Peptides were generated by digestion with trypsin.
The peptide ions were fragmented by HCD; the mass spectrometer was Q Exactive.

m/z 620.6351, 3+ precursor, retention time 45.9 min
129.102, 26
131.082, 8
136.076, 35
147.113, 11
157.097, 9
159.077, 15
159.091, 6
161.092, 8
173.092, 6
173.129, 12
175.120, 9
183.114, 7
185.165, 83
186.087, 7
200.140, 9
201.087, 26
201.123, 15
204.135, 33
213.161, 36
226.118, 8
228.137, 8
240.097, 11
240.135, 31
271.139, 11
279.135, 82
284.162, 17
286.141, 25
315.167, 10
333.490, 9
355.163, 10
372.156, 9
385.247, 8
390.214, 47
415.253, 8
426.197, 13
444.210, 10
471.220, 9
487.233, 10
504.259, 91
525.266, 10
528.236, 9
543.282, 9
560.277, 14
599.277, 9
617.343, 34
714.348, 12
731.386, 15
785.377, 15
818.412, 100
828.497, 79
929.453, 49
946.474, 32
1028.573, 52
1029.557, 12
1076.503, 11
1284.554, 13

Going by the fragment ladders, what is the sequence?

The precursor at m/z 620.6351, charge 3+, has a neutral mass of 1858.883 Da.

The y ions, taken from the C-terminus, build up from water plus a proton (19.018):
y1 147.113: +128.095 = K
y2 204.135: +57.022 = G
y3 390.214: +186.079 = W
y4 504.259: +114.045 = N
y5 617.343: +113.084 = L/I
y6 731.386: +114.043 = N
y7 818.412: +87.026 = S
y8 946.474: +128.062 = Q
What is left from the last y ion to MH+: 913.42 = a gap, left open

The b ladder begins at 1.007 (a proton) and is read from the N-terminus:
b2 159.077: +158.070 = possibly A + S, or G + T
b? 315.167: +156.090 = possibly R, or G + V
b? 444.210: +129.043 = E
b? 543.282: +99.072 = V
b? 714.348: +171.066 = possibly G + N
b? 785.377: +71.029 = A

The complement of y 946.474 lies 129.05 from b 785.377: E

What the steps support is <158.070><156.090>EV<171.066>AEQSNLNWGK; they leave the rest open. L = Leu or Ile.

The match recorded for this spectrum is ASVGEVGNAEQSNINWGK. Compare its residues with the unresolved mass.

158.070 = AS (calculated 158.069)
156.090 = VG (calculated 156.090)
171.066 = GN (calculated 171.064)
Total: 1858.881 Da calculated, 1858.883 Da from the precursor.

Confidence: high
Fragment assignments:
mz,ion
147.113,y1
204.135,y2
390.214,y3
504.259,y4
617.343,y5
731.386,y6
818.412,y7
946.474,y8
159.077,b2
315.167,b4
444.210,b5
543.282,b6
714.348,b8
785.377,b9
129.102,y1-H2O
487.233,y4-NH3
929.453,y8-NH3
240.135,b3-H2O
426.197,b5-H2O
525.266,b6-H2O
131.082,a2
157.097,int. VG
173.092,int. AE-CO
186.087,int. NA
200.140,int. NI-CO
201.087,int. AE
228.137,int. NI
271.139,int. VGN
286.141,int. VGE
159.091,immonium W